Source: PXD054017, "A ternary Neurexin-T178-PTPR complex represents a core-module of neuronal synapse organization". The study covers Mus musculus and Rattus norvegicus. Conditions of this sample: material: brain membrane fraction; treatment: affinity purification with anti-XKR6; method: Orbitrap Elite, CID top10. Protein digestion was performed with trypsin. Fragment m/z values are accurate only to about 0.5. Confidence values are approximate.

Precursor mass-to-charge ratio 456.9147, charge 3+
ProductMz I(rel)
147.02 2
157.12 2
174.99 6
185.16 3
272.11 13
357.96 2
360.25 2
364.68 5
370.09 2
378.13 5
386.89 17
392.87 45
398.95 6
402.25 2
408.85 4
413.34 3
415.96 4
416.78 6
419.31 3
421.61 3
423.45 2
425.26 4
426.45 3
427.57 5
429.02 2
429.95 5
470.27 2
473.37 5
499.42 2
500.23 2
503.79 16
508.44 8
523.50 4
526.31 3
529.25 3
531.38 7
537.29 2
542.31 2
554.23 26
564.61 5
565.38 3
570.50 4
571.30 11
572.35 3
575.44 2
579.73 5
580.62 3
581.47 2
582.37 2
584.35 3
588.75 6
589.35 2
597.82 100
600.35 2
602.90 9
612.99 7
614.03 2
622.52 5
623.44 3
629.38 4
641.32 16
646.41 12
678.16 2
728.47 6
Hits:
1) SSSTC(pam)LFVAVKR - 90%
Molecular formula: C59H101N17O18S
Theoretical neutral mass: 1367.7231 Da
Mass error: -0.6 ppm
Intensity explained: 46%
Backbone bonds with an ion: 4 of 11
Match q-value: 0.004
Fragment assignments: y10^2 or b11^2 = 597.82 | y10-H2O^3 = 392.87 | y9^2 or y5-H2O = 554.23 | y11^2 = 641.32 | y8^2 = 503.79 | y4 = 473.37 | a2 = 147.02 | y3 = 402.25